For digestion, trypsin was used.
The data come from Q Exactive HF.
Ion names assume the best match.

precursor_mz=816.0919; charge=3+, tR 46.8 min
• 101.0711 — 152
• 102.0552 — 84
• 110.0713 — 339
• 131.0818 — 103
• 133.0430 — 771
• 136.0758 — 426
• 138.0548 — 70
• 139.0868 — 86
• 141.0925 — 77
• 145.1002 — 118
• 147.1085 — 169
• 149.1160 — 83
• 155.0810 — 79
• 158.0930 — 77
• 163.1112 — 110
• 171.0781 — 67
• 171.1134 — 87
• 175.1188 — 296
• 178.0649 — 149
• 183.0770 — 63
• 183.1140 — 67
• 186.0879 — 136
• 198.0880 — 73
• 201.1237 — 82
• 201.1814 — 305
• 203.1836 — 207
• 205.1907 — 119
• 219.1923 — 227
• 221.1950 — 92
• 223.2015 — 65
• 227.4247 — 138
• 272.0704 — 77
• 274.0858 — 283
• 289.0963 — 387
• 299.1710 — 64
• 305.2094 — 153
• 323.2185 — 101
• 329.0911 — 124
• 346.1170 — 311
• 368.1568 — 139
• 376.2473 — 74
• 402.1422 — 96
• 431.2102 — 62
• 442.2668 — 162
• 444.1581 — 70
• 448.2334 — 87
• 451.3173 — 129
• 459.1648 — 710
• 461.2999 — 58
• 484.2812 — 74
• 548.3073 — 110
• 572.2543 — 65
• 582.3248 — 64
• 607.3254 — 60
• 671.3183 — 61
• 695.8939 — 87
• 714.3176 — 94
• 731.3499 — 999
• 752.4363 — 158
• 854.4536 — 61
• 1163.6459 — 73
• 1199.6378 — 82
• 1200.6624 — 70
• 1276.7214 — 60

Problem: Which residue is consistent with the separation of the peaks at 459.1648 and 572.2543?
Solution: With a residue mass of 113.0841, leucine or isoleucine (L/I) matches the gap of 113.0895.

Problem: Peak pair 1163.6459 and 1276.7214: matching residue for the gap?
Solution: The gap equals 113.0755 and corresponds to leucine or isoleucine (L/I), which has a residue mass of 113.0841.

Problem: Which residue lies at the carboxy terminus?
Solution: R (arginine).

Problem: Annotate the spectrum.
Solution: 101.0711: immonium Q, 102.0552: immonium E, 133.0430: immonium C(cam), 158.0930: y1-17, 175.1188: y1, 274.0858: b2, 299.1710: int. QGL, 346.1170: int. C(cam)QG, 402.1422: b3, 431.2102: y3-17, 448.2334: y3, 459.1648: b4, 572.2543: b5, 582.3248: y7^2, 671.3183: b6, 695.8939: y9^2, 714.3176: y6-17, 731.3499: y6, 752.4363: y10^2, 1163.6459: y7, 1276.7214: y8

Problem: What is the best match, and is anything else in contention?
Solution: (ac)-AC(cam)QGLVASNLNLK(itraq8)PGEC(cam)LR (firm)

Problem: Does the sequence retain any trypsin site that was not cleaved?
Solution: Zero.